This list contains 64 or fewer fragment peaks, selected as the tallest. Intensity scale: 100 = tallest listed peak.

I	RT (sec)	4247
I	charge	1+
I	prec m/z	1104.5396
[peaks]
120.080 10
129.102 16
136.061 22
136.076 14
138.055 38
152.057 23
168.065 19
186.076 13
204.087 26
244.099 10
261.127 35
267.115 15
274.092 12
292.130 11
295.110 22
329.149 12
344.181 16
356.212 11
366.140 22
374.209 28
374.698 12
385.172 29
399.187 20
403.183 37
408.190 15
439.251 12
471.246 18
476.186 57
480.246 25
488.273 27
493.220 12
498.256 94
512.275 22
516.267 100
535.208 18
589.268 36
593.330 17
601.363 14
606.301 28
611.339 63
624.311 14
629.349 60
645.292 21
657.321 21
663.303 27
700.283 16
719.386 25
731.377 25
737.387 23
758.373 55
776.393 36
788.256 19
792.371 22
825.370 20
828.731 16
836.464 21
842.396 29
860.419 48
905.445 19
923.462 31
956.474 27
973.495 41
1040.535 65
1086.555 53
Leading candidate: TATELIM[Oxidation]FY (confidence 99%)
Formula: C51H77N9O16S
Error: +10.3 ppm
Intensity explained: 45%
Bond coverage: 5 of 8
Taxon: Homo sapiens
Order taken from the database: T1-E4
Explained peaks:
516.27 → b5+
498.26 → b5-H2O+
1040.54 → parent-CH4SO+
611.34 → b6-H2O+
629.35 → b6+
476.19 → y3+
758.37 → b7-H2O+
403.18 → b4+
776.39 → b7+
589.27 → y4+
923.46 → b8+
385.17 → b4-H2O+
374.21 → internal LIM[Oxidation]
488.27 → a5+
905.45 → b8-H2O+
344.18 → internal TEL
136.08 → immonium Y
329.15 → y2+
120.08 → immonium F

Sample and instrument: The sample derives from Homo sapiens. Conditions of this sample: strain: C1R.B*35:01; material: B-lymphoblastoid cells; genotype: transfected with HLA-B*35:01; treatment: uninfected; extract: HLA class I peptides immunopurified with W6/32 antibody; fraction: pool 9. A protease was not used on the sample before the peptides were measured. MS/MS acquired on Q Exactive.